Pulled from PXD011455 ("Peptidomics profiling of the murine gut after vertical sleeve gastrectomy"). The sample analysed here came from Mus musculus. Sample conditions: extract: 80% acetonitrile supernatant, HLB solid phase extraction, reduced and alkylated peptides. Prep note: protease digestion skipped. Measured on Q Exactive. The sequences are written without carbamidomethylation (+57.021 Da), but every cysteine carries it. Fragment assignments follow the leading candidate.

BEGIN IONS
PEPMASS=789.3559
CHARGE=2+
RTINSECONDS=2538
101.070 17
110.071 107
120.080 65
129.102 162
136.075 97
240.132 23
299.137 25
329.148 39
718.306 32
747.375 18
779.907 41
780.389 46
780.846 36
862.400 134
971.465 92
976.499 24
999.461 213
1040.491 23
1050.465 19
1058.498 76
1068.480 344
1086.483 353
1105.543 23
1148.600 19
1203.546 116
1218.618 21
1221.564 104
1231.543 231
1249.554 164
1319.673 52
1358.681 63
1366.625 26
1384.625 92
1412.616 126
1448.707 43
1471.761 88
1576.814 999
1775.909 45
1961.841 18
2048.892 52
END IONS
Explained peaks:
y2: 329.148
b6: 747.375
b7: 862.400
b8: 999.461
b9: 1086.483
b10: 1249.554
b11: 1412.616
b9-18: 1068.480
b10-18: 1231.543
a8: 971.465
a9: 1058.498
a10: 1221.564
a11: 1384.625
parent-17^2+: 780.846
imm(Q): 101.070
imm(H): 110.071
imm(F): 120.080
imm(Y): 136.075
Peptide candidates:
1. RLQEGYDHSYYF (prob. 99%)
Chemical formula: C73H96N18O22
Calculated monoisotopic mass: 1576.6947 Da
Error: +1.6 ppm
Matched intensity: 54%
Backbone bonds with an ion: 6 of 11
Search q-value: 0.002
Source protein: S-formylglutathione hydrolase (Esd, Q9R0P3)
Location: 253-264
Protein's organism: Mus musculus
Measured neutral mass: 1576.697 Da
Order taken from the database: R1-Y6